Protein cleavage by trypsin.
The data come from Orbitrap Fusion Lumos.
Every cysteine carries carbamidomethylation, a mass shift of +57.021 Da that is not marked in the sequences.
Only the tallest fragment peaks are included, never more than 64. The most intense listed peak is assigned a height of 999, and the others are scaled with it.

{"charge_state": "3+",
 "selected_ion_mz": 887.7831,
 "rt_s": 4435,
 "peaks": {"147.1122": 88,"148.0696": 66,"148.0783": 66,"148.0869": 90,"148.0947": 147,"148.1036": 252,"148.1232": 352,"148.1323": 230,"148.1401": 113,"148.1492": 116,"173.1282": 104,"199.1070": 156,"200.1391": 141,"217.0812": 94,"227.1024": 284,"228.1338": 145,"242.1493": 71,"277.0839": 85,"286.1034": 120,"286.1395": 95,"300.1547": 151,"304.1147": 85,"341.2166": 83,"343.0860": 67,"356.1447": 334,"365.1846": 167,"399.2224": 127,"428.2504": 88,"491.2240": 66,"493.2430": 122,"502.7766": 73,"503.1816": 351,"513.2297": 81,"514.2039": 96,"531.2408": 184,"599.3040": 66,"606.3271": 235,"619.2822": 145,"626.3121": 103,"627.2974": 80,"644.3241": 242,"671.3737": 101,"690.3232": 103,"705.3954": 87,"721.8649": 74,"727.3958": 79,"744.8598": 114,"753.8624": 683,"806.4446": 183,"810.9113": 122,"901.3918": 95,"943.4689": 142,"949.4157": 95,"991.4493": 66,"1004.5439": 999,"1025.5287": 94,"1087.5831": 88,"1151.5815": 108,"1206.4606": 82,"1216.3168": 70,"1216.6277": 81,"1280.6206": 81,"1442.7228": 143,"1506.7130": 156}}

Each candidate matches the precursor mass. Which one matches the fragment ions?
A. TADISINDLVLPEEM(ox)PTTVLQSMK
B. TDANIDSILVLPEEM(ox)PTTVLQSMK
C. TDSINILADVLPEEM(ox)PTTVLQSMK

C
Matches (b and y ions) = 13 for A, 14 for B and 17 for C.

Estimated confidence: 99%
Ion assignments: 1004.5439: y9+; 753.8624: y13++; 503.1816: int(PEEM(ox)); 356.1447: int(PEE); 227.1024: int(PE); 644.3241: b6+; 606.3271: y5+; 531.2408: b5+; 806.4446: y7+; 365.1846: y3+; 199.1070: int(PT); 1506.7130: y13+; 300.1547: int(LAD); 228.1338: int(IN); 1442.7228: y13-CH4SO+; 943.4689: b9+; 200.1391: int(IN-CO); 399.2224: int(LADV); 493.2430: y4+; 286.1034: b3-H2O+; 744.8598: y13-H2O++; 1151.5815: y10+; 626.3121: b6-H2O+; 286.1395: int(ADV); 217.0812: b2+; 428.2504: int(SINI); 147.1122: y1+; 1087.5831: y10-CH4SO+; 705.3954: y6+; 304.1147: b3+; 277.0839: int(EM(ox)); 341.2166: int(INI); 1216.6277: y11-CH4SO+; 1280.6206: y11+; 513.2297: b5-H2O+; 627.2974: b6-NH3+; 721.8649: y13-CH4SO++; 502.7766: y9++; 242.1493: int(LQ)